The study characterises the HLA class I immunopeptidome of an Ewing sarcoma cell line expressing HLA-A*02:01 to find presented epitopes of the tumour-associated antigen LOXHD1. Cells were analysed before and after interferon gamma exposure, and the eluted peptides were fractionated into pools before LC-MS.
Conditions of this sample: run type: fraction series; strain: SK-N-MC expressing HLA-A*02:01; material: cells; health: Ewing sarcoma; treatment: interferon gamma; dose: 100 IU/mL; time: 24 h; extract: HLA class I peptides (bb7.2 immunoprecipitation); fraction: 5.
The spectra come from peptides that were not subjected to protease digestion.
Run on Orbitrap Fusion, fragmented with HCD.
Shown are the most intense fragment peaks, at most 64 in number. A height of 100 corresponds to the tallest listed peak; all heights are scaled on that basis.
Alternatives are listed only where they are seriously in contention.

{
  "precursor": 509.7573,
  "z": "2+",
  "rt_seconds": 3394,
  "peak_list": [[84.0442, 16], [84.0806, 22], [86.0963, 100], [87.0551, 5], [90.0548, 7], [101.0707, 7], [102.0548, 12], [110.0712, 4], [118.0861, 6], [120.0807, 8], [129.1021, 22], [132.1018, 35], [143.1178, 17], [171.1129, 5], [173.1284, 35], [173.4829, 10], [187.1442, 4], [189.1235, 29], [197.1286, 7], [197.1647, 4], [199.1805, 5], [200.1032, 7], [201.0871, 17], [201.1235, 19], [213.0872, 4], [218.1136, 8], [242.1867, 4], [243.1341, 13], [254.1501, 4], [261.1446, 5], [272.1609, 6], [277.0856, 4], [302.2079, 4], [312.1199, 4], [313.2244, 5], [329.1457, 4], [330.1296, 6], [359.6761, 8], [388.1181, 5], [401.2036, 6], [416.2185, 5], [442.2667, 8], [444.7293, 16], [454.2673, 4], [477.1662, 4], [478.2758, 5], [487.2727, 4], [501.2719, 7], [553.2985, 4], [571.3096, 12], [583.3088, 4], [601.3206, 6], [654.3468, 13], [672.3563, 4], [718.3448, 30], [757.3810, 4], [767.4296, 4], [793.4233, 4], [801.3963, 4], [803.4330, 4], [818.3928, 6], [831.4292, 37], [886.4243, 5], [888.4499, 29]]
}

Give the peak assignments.
86.10 → imm L/I
173.13 → a2+
201.12 → b2+
201.09 → y2-NH3+
84.04 → imm E-H2O
654.35 → b7-H2O+
102.05 → imm E
218.11 → y2+
101.07 → imm Q
200.10 → y2-H2O+
90.05 → y1+
401.20 → ASLE internal
818.39 → y8+
601.32 → b6+
272.16 → b3+
330.13 → y3-NH3+
672.36 → b7+
801.40 → b8+
454.27 → b5-H2O+
583.31 → b6-H2O+
254.15 → b3-H2O+
329.15 → y3-H2O+

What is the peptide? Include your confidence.
SLASLEAEQA
Probability: 0.99
Apparently also in the isolation window: KLAEEM[Oxidation]LGL, 2+, precursor 510.28. Ions: y1+ 132.10, y2+ 189.12, b2+ 242.19, y3+ 302.21, b3+ 313.22, b4+ 442.27, b5+ 571.31, b6+ 718.34, b7+ 831.43, b8+ 888.45